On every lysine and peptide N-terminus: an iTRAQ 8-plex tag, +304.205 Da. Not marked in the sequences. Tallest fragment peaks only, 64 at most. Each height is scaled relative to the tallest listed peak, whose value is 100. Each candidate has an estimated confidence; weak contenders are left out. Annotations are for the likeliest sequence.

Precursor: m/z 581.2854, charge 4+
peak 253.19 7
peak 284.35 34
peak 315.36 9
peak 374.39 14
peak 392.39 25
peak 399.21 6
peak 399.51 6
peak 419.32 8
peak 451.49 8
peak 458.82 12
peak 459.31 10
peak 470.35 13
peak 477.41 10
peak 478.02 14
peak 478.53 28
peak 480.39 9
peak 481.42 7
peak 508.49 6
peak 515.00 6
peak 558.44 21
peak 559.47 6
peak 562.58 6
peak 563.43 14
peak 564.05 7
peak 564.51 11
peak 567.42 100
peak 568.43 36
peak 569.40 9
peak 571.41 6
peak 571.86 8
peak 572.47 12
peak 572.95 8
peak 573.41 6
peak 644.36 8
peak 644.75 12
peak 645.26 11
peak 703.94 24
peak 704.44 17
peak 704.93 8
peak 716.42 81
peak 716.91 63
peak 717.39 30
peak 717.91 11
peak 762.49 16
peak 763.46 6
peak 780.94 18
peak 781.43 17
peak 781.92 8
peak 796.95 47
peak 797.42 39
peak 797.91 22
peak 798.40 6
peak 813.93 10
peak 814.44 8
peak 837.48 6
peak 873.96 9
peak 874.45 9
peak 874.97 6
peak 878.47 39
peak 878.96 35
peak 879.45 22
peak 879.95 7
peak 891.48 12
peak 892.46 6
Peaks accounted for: 399.21 y3 +HSR | 470.35 y4 +A | 567.42 y5 +P | 284.35 y5^2+ | 458.82 y7^2+ +WY | 716.42 y11^2+ | 780.94 y12^2+ +E | 873.96 y13^2+ +W | 392.39 b1 +S | 762.49 b4 +PSW | 891.48 b5 +E | 703.94 b9^2+ | 796.95 b10^2+ +W | 878.47 b11^2+ +Y | 558.44 b3-H2O | 559.47 b3-H2O isotope | 568.43 y5 isotope | 763.46 b4 isotope | 892.46 b5 isotope
Suggested sequence: SPSWEPFRDWYPAHSR, probability 99%
Modifications: only the fixed ones; Backbone bonds with an ion: 9 of 15; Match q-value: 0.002; From protein: Heat shock protein beta-1 (Hspb1, P42930); Neutral mass: 2321.112 Da; Order taken from the database: P2-S3, P6-D9, H14-R16

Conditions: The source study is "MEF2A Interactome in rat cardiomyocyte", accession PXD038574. The sample analysed here came from Rattus norvegicus. Digestion of the proteins employed trypsin. Fragmentation by CID; spectra measured on Orbitrap Fusion. Fragments were measured at unit resolution, so match them within 0.5 m/z.